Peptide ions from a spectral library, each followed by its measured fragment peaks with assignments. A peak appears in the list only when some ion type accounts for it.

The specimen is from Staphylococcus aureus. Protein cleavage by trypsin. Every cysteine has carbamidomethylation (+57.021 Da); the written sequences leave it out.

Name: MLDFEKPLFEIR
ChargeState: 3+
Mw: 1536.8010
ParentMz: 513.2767
x: [120.081,175.119,201.124,217.138,229.120,235.108,245.133,249.123,263.103,277.119,288.204,387.730,392.145,417.244,451.778,487.256,564.318,589.835,647.347,677.398,703.889,774.453,902.548,1031.592]
RelativeIntensity: [45.5,9.9,3.9,62.1,6.4,23.8,6.0,3.3,11.7,5.8,19.3,5.9,4.9,6.3,8.7,4.0,10.2,6.8,20.5,5.3,9.2,100.0,14.7,5.5]
ion: ["immonium F","y1","int LD-CO","a2","int LD","int DF-CO","b2","int FE-CO","int DF","int FE","y2","y6++","int DFE","y3","y7++","int PLFE","y4","y9++","y10++","y5","y11++","y6","y7","y8"]
How sure: very high

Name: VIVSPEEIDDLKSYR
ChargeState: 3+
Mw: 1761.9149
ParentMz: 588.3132
x: [136.076,175.119,185.165,213.160,227.104,356.144,425.216,443.179,569.792,625.305,682.840,726.354,781.420,896.449,1009.535,1138.576,1267.621,1364.682]
RelativeIntensity: [18.8,13.5,100.0,47.5,19.3,18.0,13.7,13.8,15.5,10.7,89.6,40.9,16.9,26.8,16.9,25.6,12.2,10.4]
ion: ["immonium Y","y1","a2","b2","int PE","int PEE","y3","int SPEE","y9++","y10-H2O++","y11++","y12++","y6","y7","y8","y9","y10","y11"]
How sure: very high

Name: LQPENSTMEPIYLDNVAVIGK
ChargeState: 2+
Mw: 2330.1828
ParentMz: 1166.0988
x: [204.135,225.124,227.103,242.150,317.218,341.146,416.286,428.178,487.327,529.227,602.317,660.268,700.435,716.366,928.558,1030.457,1037.024,1045.531,1091.602,1301.748,1430.787,1561.833,1562.835,1662.897,1749.911,1863.953,2090.058]
RelativeIntensity: [25.9,7.6,20.4,23.4,32.6,33.8,14.4,20.7,16.8,8.5,8.0,11.4,12.9,7.7,13.9,7.4,10.0,22.3,18.4,100.0,27.9,17.7,20.4,10.9,8.0,7.2,16.9]
ion: ["y2","b2-NH3","int PE","b2","y3","int PEN","y4","int PENS","y5","int PENST","int PIYLD","int PENSTM","y7","int PIYLDN","y9","b9","y19-NH3++","y19++","y10","y12","y13","y14","y14 iso1","y15","y16","y17","y19"]
How sure: very high

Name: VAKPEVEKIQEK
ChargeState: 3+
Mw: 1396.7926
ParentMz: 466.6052
x: [129.102,130.087,143.118,147.113,171.113,200.139,227.103,404.221,517.304,541.298,550.304,614.352,649.871,774.432,873.496,1002.541,1099.597]
RelativeIntensity: [100.0,7.2,19.5,11.2,10.2,15.5,9.0,7.1,11.1,5.5,65.9,19.5,15.6,7.2,9.7,9.1,16.0]
ion: ["y1-H2O","y1-NH3","a2","y1","b2","int AK","int PE","y3","y4","y9-H2O++","y9++","y10++","y11++","y6","y7","y8","y9"]
How sure: very high

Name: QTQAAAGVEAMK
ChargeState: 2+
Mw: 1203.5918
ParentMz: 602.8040
x: [84.045,101.071,104.053,129.103,130.087,147.113,202.120,212.103,213.088,230.114,278.153,340.163,341.146,349.191,357.177,411.199,412.183,478.234,479.243,483.219,593.800,634.324,705.361,776.400,838.407,847.436,958.464,975.489]
RelativeIntensity: [33.3,64.0,11.0,24.6,12.6,35.8,16.5,37.6,15.7,29.0,31.7,22.1,70.5,37.5,12.8,14.4,70.8,28.2,20.1,17.4,100.0,68.3,87.9,95.3,13.7,86.2,21.5,33.0]
ion: ["immonium E-H2O","a1","immonium M","y1-H2O","y1-NH3","y1","a2","b2-H2O","b2-NH3","b2","y2","b3-H2O","b3-NH3","y3","int AGVE","b4-H2O","b4-NH3","y4","y10-H2O++","b5-NH3","p-H2O++","y6","y7","y8","b9-H2O","y9","y10-NH3","y10"]
How sure: very high